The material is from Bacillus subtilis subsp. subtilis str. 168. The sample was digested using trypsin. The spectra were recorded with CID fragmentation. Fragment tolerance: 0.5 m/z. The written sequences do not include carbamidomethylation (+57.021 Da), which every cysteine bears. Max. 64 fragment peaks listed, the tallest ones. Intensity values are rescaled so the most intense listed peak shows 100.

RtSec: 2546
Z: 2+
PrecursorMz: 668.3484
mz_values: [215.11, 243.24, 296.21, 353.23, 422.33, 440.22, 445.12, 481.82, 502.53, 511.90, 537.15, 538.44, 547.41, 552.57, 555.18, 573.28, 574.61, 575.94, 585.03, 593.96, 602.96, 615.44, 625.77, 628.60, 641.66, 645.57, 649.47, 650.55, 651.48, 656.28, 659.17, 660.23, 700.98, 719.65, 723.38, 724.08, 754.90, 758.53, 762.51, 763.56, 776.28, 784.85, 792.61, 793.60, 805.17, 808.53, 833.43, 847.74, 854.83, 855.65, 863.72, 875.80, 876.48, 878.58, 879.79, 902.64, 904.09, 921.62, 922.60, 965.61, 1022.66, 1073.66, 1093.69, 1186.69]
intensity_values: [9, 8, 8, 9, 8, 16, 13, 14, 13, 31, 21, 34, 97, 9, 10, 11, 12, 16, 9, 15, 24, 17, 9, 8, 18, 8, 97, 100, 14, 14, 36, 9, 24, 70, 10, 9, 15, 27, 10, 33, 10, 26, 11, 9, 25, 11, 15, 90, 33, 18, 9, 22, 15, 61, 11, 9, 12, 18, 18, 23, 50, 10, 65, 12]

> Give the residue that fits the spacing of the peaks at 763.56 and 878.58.
The match is aspartate (D): gap 115.02, residue mass 115.03.

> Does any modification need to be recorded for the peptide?
Modifications to report: none.

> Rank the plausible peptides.
1. EIAGSDNPHLGLL (99%)

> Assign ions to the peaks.
- 552.57: y5
- 649.47: y6
- 763.56: y7
- 878.58: y8
- 965.61: y9
- 1022.66: y10
- 511.90: y10++
- 1093.69: y11
- 547.41: y11++
- 243.24: b2
- 573.28: b6
- 921.62: b9
- 296.21: b3-H2O
- 353.23: b4-H2O
- 1073.66: b11-H2O
- 1186.69: b12-H2O
- 659.17: parent-H2O++